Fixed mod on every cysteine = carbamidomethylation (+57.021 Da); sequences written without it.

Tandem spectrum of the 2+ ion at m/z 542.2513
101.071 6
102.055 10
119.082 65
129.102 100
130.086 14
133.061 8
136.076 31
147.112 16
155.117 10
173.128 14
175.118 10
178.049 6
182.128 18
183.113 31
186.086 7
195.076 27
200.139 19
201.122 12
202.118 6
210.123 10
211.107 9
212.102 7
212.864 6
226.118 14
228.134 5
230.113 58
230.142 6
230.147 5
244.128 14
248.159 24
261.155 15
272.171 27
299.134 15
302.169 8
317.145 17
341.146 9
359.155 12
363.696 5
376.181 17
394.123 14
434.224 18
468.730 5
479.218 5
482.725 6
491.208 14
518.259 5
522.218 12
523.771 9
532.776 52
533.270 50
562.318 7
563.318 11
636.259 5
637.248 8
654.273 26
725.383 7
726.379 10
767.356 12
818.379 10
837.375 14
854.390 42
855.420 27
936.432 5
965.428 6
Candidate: TQSIYDDKN (prob. 99%)
Mods: none | Calculated mass: 1082.4880 Da | Precursor mass error: +0.0 ppm | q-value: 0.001
Peaks accounted for:
- imm Q, 101.071
- y1, 133.061
- imm Y, 136.076
- a2, 202.118
- b2-H2O, 212.102
- b2, 230.113
- y2-NH3, 244.128
- y2, 261.155
- b3-H2O, 299.134
- b3, 317.145
- y3-NH3, 359.155
- y3, 376.181
- internal-YDD, 394.123
- y8-H2O++, 482.725
- y4, 491.208
- internal-YDDK, 522.218
- y5-H2O, 636.259
- y5-NH3, 637.248
- y5, 654.273
- y6, 767.356
- y7, 854.390
- y8-NH3, 965.428

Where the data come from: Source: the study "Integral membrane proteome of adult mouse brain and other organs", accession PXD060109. Organism(s): Mus musculus. Recorded for this sample: genotype: wild type; material: forebrain; extract: integral membrane fraction (carbonate-extracted); time: adult. Digested with trypsin.